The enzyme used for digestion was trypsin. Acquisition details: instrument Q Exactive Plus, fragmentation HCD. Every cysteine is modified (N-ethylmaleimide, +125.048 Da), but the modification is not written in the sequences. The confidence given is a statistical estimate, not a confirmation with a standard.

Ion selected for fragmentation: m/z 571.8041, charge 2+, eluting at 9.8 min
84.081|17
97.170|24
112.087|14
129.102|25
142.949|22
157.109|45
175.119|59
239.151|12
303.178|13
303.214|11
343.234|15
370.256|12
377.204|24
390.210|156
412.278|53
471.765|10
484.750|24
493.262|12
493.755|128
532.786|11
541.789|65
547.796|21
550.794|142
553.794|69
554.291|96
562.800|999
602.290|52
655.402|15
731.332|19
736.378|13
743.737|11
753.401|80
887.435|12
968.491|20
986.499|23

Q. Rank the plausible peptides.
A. VRREPDSQR
Conf.: confident, 98%

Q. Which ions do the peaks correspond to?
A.
ion	m/z
imm(R-17)	112.087
y1-18	157.109
y1	175.119
b2-17	239.151
y2	303.178
b6^2+	377.204
y3	390.210
b3	412.278
b8^2+	484.750
parent-18^2+	562.800
y5	602.290
y6	731.332
b6-17	736.378
b6	753.401
y7	887.435
b8	968.491

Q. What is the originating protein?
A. Eukaryotic translation initiation factor 3 subunit A (eIF3a, Q9VN25), residues 970 to 978.

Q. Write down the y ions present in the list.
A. y1, y2, y3, y5, y6 and y7.

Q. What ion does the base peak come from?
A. The ion observed at m/z 562.800 is parent-18^2+. It represents the whole peptide after loss of water.

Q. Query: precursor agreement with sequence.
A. The error is -1.4 ppm relative to the theoretical m/z of 571.8049.